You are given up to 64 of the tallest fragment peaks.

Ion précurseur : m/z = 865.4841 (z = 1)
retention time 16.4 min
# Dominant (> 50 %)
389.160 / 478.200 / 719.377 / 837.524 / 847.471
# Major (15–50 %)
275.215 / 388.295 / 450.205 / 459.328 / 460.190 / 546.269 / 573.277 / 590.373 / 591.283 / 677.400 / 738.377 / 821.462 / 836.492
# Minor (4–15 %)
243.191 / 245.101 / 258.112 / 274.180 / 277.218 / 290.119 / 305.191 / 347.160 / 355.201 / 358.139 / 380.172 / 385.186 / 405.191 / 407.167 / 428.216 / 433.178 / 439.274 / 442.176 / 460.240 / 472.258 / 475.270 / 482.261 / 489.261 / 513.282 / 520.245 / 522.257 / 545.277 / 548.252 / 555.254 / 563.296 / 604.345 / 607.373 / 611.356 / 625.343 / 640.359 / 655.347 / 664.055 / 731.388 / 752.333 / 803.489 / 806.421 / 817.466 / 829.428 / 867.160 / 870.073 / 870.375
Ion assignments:
  275.215 y2 +KK
  388.295 y3 +L
  459.328 y4 +A
  590.373 y5 +M
  677.400 y6 +S
  407.167 b4
  478.200 b5 +A
  591.283 b6 +L
  719.377 b7 +K
  389.160 b4-H2O
  460.190 b5-H2O
  573.277 b6-H2O
  450.205 a5
  563.296 a6
  847.471 precursor-H2O
  290.119 internal-SMA
Peptide matches:
#1 TSSMALKK [almost certain, 99%]
Modified residues: none | Molecular formula: C36H68N10O12S | Monoisotopic mass: 864.4739 Da | Precursor mass error: +3.4 ppm | Explained intensity: 54% | Bond coverage: 6 of 7 | Species: Homo sapiens | Observed mass: 864.477 Da | Order not shown by the fragments: T1-S2

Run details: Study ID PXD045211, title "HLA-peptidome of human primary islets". The sample derives from Homo sapiens. Islets lysed by bead beating in IGEPAL buffer; HLA-I complexes immunoprecipitated with W6/32 beads, peptides acid-eluted, 5 kDa filtered, C18 cleaned; nanoElute Aurora C18 60 min gradient on timsTOF SCP, DDA-PASEF. Recorded for this sample: material: pancreatic islets; clinical group: non-diabetic donor; treatment: none (untreated); extract: HLA class I-bound peptides (W6/32 immunoprecipitation). Digestion enzyme: none used. Data were collected on timsTOF SCP.